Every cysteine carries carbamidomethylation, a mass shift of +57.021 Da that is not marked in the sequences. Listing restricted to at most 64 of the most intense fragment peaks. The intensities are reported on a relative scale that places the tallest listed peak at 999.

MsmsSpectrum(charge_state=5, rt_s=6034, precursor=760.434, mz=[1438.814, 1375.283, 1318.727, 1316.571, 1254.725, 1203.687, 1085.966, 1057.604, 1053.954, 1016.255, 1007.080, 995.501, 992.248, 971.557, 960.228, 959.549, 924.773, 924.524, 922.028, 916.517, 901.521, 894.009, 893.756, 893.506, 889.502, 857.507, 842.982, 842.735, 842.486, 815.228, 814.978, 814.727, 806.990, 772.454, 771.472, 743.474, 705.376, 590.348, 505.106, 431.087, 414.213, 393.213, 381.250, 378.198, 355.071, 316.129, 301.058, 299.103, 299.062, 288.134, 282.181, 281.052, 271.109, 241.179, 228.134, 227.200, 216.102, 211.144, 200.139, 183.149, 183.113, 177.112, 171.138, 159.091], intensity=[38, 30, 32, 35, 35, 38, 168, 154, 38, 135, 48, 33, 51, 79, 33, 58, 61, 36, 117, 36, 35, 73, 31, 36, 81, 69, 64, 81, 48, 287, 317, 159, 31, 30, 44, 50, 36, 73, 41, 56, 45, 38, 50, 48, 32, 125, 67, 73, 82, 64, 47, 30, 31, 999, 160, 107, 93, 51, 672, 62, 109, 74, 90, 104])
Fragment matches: y4 378.20 | y6 590.35 | y7 705.38 | y14++ 771.47 | y15++ 806.99 | y16++ 857.51 | y17++ 922.03 | y18++ 971.56 | y19++ 1007.08 | y20++ 1057.60 | y25+++ 916.52 | y27+++ 992.25 | y30+++ 1085.97 | b2 228.13 | b3 414.21 | a2 200.14 | internal PLA 282.18 | internal PLAV 381.25 | internal TYK 393.21 | imm W 159.09
Call: NIWEPLAVKLQTYKTAVETAILLLRIDDIVSGSK
Estimated probability: 90%
Mods: none
Elemental formula: C174H289N43O51
Monoisotopic mass: 3797.1343 Da
Cleavages seen: 15 of 33
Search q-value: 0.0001
Protein's organism: Drosophila melanogaster
Observed mass: 3797.134 Da
Order not shown by the fragments: N1-I2, P5-A7, V8-K9, L10-K14, I21-D27, I29-V30, S31-K34

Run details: Sample origin: Drosophila melanogaster. Experimental condition: material: ovary; genotype: transgenic Zucchini-TurboID; treatment: bait: Zucchini-TurboID; extract: streptavidin-enriched biotinylated peptides. The protein sample was treated with trypsin for digestion. Instrument = Orbitrap Eclipse; fragmentation = HCD.